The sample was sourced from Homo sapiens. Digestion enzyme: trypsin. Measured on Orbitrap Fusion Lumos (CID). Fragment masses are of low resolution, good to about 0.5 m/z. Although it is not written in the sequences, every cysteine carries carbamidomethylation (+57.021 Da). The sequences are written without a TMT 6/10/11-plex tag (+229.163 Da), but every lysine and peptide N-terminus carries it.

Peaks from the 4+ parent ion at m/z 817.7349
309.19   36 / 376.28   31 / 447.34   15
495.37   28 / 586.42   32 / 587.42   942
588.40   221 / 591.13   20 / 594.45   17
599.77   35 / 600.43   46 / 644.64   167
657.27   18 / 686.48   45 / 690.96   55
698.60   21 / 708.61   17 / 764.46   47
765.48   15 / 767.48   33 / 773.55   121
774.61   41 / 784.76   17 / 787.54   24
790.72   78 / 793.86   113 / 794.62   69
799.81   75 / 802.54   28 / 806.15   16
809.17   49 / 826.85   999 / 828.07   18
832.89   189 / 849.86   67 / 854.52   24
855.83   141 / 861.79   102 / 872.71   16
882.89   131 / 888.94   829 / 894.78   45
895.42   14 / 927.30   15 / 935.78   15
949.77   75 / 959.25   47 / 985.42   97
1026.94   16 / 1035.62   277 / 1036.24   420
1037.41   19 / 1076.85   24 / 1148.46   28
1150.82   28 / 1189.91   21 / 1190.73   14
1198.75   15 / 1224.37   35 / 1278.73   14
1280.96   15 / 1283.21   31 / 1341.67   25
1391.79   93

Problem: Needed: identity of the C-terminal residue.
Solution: Lysine, K.

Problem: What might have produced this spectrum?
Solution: LSVGAVSSKPTTPTIATPQTVSVPNK
How sure: 99%
Alternative assignments: -

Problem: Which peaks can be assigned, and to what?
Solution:
376.28 → y1
586.42 → b4
587.42 → y3
588.40 → y3 iso1
599.77 → y9++
644.64 → b9++
686.48 → y4
773.55 → y5
774.61 → y5 iso1
793.86 → b12++
854.52 → y6-H2O
882.89 → y15-H2O++
888.94 → y22-H2O+++
949.77 → b15++
985.42 → b16++
1035.62 → b17++
1148.46 → b19++